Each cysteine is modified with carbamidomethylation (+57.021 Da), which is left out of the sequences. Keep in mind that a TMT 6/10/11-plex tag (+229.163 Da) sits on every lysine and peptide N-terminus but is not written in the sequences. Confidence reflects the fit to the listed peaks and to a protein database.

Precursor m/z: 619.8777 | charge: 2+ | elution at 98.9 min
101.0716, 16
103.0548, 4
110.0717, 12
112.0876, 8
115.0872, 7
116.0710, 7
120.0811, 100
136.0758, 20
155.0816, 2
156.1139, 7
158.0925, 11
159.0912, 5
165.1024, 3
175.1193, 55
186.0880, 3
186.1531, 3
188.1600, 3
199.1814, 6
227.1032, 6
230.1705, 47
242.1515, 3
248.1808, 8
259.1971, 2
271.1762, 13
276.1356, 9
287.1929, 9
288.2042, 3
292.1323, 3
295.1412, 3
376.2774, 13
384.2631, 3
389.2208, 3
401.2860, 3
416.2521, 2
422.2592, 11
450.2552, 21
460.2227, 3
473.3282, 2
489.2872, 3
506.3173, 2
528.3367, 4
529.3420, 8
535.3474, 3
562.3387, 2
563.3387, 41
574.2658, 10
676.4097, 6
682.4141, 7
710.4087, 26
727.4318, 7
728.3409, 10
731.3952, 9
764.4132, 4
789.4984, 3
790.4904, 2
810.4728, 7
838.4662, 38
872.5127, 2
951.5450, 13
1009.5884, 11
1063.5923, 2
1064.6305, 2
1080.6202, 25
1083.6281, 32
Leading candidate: GYLFQLLR
Estimated confidence: near certain, 99%
Alternative assignments: none found
Modified residues: only the fixed ones
Formula: C57[13C]4H96N13[15N]O13
Monoisotopic mass: 1237.7386 Da
Precursor mass error: +1.8 ppm
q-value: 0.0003
Protein: Histidine-rich glycoprotein (HRG, A0ABI7ZG80)
Measured neutral mass: 1237.741 Da
Stretches of unproven order: none
Peak labels:
101.0716, 16 [imm(Q)]
103.0548, 4 [?]
110.0717, 12 [?]
112.0876, 8 [imm(R-NH3)]
115.0872, 7 [?]
116.0710, 7 [?]
120.0811, 100 [imm(F)]
136.0758, 20 [imm(Y)]
155.0816, 2 [?]
156.1139, 7 [?]
158.0925, 11 [y1-NH3+]
159.0912, 5 [?]
165.1024, 3 [?]
175.1193, 55 [y1+]
186.0880, 3 [?]
186.1531, 3 [?]
188.1600, 3 [?]
199.1814, 6 [?]
227.1032, 6 [?]
230.1705, 47 [whole tag]
242.1515, 3 [internal QL]
248.1808, 8 [?]
259.1971, 2 [a1+]
271.1762, 13 [y2-NH3+]
276.1356, 9 [internal FQ]
287.1929, 9 [b1+]
288.2042, 3 [y2+]
292.1323, 3 [?]
295.1412, 3 [?]
376.2774, 13 [?]
384.2631, 3 [y3-NH3+]
389.2208, 3 [internal LFQ]
401.2860, 3 [y3+]
416.2521, 2 [?]
422.2592, 11 [a2+]
450.2552, 21 [b2+]
460.2227, 3 [?]
473.3282, 2 [?]
489.2872, 3 [?]
506.3173, 2 [?]
528.3367, 4 [?]
529.3420, 8 [y4+]
535.3474, 3 [a3+]
562.3387, 2 [?]
563.3387, 41 [b3+]
574.2658, 10 [?]
676.4097, 6 [y5+]
682.4141, 7 [a4+]
710.4087, 26 [b4+]
727.4318, 7 [?]
728.3409, 10 [?]
731.3952, 9 [?]
764.4132, 4 [?]
789.4984, 3 [y6+]
790.4904, 2 [?]
810.4728, 7 [a5+]
838.4662, 38 [b5+]
872.5127, 2 [?]
951.5450, 13 [b6+]
1009.5884, 11 [?]
1063.5923, 2 [?]
1064.6305, 2 [b7+]
1080.6202, 25 [?]
1083.6281, 32 [?]

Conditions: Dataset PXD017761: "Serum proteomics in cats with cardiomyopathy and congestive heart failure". The sample derives from Felis catus. The study looks for serum protein biomarkers of feline primary cardiomyopathy with congestive heart failure. Serum from cats with cardiomyopathy and congestive heart failure, cats with asymptomatic cardiomyopathy and healthy cats was compared by TMT-based quantitative proteomics. Each run is a TMT sixplex pool of five samples plus a pooled internal standard. Sample conditions: material: serum. The digest was prepared with trypsin. MS used: Q Exactive.